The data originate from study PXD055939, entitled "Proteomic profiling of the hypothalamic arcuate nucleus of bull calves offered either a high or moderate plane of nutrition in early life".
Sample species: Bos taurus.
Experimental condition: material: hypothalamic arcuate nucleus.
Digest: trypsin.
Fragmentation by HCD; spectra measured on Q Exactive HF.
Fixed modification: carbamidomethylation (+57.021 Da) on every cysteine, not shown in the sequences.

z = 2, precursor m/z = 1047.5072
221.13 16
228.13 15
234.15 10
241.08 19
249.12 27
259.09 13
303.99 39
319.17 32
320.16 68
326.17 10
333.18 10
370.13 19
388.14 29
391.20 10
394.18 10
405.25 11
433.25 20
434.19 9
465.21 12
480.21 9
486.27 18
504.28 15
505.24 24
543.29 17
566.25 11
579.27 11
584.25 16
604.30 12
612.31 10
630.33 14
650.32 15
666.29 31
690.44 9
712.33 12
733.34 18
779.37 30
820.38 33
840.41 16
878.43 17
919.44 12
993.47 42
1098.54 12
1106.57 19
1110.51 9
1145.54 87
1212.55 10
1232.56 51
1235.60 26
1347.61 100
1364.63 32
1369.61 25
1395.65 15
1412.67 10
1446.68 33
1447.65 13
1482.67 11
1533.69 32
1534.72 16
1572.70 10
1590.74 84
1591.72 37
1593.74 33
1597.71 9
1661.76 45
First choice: TFALAGSVDSPEVSEVADSGR
Chance of being right: 0.99
PTMs: none
Formula: C88H140N24O35
Theoretical neutral mass: 2092.9913 Da
Mass error: +4.1 ppm
Bond coverage: 16 of 20
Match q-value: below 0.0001
Protein: Synemin (SYNM, E1BIS6)
Residues whose order the peaks leave open: T1-F2, P11-E12, S19-R21
Fragment ions: 221.13 a(2); 249.12 b(2); 319.17 y(3); 320.16 b(3); 326.17 internal PEV; 405.25 a(4); 433.25 b(4); 434.19 y(4); 486.27 b(5)-H2O; 504.28 b(5); 505.24 y(5); 543.29 b(6)-H2O; 604.30 y(6); 630.33 b(7)-H2O; 733.34 y(7); 820.38 y(8); 919.44 y(9); 1145.54 y(11); 1232.56 y(12); 1347.61 y(13); 1446.68 y(14); 1533.69 y(15); 1572.70 y(16)-H2O; 1590.74 y(16); 1661.76 y(17)